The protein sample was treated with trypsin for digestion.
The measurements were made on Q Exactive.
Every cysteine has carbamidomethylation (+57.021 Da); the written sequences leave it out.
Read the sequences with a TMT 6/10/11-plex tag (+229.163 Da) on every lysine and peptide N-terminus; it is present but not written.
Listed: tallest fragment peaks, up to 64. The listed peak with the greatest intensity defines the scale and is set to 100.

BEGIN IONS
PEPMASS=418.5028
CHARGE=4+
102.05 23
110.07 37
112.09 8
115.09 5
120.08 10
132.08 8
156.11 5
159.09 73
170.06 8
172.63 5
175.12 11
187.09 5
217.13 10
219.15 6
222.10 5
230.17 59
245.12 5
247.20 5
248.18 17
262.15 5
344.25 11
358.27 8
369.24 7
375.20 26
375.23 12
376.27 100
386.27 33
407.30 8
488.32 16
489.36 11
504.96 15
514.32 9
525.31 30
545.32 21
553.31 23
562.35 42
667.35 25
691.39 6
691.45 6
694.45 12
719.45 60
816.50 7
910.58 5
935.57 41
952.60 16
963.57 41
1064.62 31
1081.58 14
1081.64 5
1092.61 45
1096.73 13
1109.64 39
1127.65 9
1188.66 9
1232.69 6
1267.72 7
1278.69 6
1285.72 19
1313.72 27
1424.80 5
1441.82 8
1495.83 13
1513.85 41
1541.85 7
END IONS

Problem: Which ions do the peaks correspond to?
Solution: y1 376.27, y2 562.35, y3 691.39, y7 1188.66, y8 1285.72, b1 386.27, b7 1109.64, y2-NH3 545.32, y8-H2O 1267.72, b4-NH3 719.45, b5-NH3 816.50, b6-NH3 963.57, b7-NH3 1092.61, b8-NH3 1278.69, a1 358.27, a7 1081.64, internal PF-CO 217.13, internal PF 245.12, immonium E 102.05, immonium R-NH3 112.09, immonium F 120.08, immonium W 159.09, whole tag 230.17

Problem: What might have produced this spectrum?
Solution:
1) RPPRPFEWK (99%)

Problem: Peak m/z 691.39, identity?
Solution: You are looking at y3 at m/z 691.39, which corresponds to the last 3 residues (EWK), charge 1+.

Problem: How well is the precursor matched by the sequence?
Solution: Theory gives m/z 418.5028; the error is then -0.1 ppm.